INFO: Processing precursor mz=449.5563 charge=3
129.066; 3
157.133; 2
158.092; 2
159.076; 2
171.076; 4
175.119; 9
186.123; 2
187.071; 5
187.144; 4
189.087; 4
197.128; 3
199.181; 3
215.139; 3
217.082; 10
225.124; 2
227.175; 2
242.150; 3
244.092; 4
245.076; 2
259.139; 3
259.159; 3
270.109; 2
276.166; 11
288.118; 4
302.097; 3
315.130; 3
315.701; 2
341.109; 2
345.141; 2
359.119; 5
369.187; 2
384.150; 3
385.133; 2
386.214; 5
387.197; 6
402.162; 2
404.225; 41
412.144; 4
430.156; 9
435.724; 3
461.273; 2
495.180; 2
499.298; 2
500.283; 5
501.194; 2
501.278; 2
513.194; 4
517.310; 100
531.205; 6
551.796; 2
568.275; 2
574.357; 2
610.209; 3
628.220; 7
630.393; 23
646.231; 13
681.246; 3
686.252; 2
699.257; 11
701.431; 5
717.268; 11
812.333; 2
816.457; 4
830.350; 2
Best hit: TDAGGEDAILQTR
Probability: 0.99
Other contenders: none found
Mods: none | Chemical formula: C54H91N17O23 | Share of listed intensity explained: 84% | Bonds covered: 11 of 12 | Species: Homo sapiens | Order not fixed by the main ion series: T1-D2
Ions assigned: y1 at 175.12, y2 at 276.17, y3 at 404.23, y4 at 517.31, y4 2+ at 259.16, y5 at 630.39, y5 2+ at 315.70, y6 at 701.43, y7 at 816.46, b2 at 217.08, b3 at 288.12, b4 at 345.14, b5 at 402.16, b6 at 531.21, b7 at 646.23, b8 at 717.27, b9 at 830.35, y1-NH3 at 158.09, y2-NH3 at 259.14, y3-H2O at 386.21, y3-NH3 at 387.20, y4-H2O at 499.30, y4-NH3 at 500.28, b3-H2O at 270.11, b5-H2O at 384.15, b6-H2O at 513.19, b7-H2O at 628.22, b8-H2O at 699.26, a2 at 189.09, AG internal at 129.07, DA-CO internal at 159.08, DA internal at 187.07, IL-CO internal at 199.18, IL internal at 227.18, LQ internal at 242.15, DAG internal at 244.09, ED internal at 245.08, GED internal at 302.10, AGGE internal at 315.13, GGED internal at 359.12

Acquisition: Species sampled: Homo sapiens. The digest was prepared with trypsin. Fragment ions were generated by HCD.